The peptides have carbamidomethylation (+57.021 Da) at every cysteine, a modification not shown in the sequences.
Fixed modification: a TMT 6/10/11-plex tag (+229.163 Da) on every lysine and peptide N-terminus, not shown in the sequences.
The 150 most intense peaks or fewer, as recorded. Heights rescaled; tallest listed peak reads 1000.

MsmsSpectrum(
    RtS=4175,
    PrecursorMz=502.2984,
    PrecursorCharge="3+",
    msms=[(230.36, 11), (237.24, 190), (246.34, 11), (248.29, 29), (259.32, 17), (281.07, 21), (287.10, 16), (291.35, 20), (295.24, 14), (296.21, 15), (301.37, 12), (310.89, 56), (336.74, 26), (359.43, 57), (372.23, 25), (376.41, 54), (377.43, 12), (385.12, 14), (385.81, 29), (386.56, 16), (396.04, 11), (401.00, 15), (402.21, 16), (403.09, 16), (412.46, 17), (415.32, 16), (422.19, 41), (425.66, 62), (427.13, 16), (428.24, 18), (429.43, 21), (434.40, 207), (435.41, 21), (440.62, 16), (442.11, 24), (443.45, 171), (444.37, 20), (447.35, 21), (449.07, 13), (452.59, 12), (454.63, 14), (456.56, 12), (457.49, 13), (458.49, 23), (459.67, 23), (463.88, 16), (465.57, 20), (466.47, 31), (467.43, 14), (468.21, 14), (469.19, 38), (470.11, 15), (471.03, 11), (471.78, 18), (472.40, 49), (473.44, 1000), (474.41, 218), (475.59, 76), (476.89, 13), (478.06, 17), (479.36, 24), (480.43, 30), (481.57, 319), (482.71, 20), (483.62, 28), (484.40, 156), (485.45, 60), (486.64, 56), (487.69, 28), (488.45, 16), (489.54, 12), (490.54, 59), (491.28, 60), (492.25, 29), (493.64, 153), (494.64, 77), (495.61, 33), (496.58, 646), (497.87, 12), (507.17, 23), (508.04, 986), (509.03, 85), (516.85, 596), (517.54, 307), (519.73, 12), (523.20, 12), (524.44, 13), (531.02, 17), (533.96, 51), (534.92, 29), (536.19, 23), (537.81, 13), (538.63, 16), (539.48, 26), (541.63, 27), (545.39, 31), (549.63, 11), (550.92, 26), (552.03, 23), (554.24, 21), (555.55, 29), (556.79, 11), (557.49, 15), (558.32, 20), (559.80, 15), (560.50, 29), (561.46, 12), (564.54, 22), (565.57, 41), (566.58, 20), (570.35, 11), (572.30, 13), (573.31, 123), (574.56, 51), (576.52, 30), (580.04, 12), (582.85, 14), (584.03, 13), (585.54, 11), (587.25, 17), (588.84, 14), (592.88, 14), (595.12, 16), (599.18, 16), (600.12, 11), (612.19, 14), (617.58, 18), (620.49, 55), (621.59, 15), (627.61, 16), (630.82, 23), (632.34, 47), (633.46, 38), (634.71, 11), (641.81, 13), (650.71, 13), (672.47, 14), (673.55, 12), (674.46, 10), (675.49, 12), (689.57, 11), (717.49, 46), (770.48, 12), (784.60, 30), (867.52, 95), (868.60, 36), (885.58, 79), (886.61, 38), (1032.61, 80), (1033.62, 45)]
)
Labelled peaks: 376.41 [y1], 473.44 [y2], 237.24 [y2 2+], 620.49 [y3], 517.54 [y7 2+], 472.40 [b2], 573.31 [b3], 784.60 [b5], 885.58 [b6], 443.45 [b6 2+], 1032.61 [b7], 516.85 [b7 2+], 867.52 [b6-H2O], 434.40 [b6-H2O 2+], 508.04 [b7-H2O 2+], 545.39 [a3], 496.58 [precursor-H2O 3+], 377.43 [y1 13C], 474.41 [y2 13C], 621.59 [y3 13C], 868.60 [b6-H2O 13C], 886.61 [b6 13C]
Suggested sequence: LETPNTFPK
Estimated confidence: almost certain
PTMs: only the fixed ones
Calculated mass: 1503.8703 Da
Bond coverage: 6 of 8
Protein match: Nucleolar and coiled-body phosphoprotein 1 (Nolc1, E9Q5C9)
Location: 608-616

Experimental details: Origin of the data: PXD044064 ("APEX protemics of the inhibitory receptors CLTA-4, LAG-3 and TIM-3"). The biological material was derived from Mus musculus. Sample details: strain: CL4 TCR transgenic BALB/c; material: CD8+ cytotoxic T cells; medium: IL-2 medium; extract: streptavidin pull-down of APEX2 biotinylated proteins. Digestion: trypsin. The instrument in this experiment was Orbitrap Fusion; ions were fragmented by CID. Expect fragment mass errors of up to 0.5 m/z.